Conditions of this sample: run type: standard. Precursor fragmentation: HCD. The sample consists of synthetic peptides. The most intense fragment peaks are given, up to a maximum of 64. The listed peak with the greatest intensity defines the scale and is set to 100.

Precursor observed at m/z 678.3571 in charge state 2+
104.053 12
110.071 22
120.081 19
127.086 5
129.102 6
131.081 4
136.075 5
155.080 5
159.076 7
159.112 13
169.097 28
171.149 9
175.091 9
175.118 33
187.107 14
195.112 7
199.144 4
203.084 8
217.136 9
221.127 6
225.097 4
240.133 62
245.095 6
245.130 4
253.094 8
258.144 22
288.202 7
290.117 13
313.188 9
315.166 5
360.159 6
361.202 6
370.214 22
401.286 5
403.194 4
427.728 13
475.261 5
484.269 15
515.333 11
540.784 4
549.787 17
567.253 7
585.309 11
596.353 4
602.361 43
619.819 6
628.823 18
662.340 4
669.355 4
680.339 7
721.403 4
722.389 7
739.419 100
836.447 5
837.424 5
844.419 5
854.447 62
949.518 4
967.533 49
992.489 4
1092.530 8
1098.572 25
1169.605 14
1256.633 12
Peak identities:
175.12,y1
288.20,y2
401.29,y3
515.33,y4
602.36,y5
739.42,y6
370.21,y6++
854.45,y7
427.73,y7++
967.53,y8
484.27,y8++
1098.57,y9
549.79,y9++
1169.61,y10
585.31,y10++
1256.63,y11
628.82,y11++
187.11,b2
258.14,b3
721.40,y6-H2O
722.39,y6-NH3
837.42,y7-NH3
949.52,y8-H2O
475.26,y8-H2O++
540.78,y9-H2O++
619.82,y11-H2O++
169.10,b2-H2O
240.13,b3-H2O
159.11,a2
669.36,precursor-H2O++
131.08,internal SA-CO
159.08,internal SA
175.09,internal AM-CO
203.08,internal AM
217.14,internal ML-CO
225.10,internal HS
245.13,internal ML
253.09,internal DH
290.12,internal SAM
315.17,internal SNL
360.16,internal MLD
104.05,Imm-M
110.07,Imm-H
Candidate: VSAMLDHSNLIR
ID confidence: 0.99
Lower-ranked matches: none in contention
Modifications: none | Formula: C57H98N18O18S | Precursor mass error: -2.3 ppm | Explained intensity: 85% | Bond coverage: 11 of 11 | Precursor neutral mass: 1354.700 Da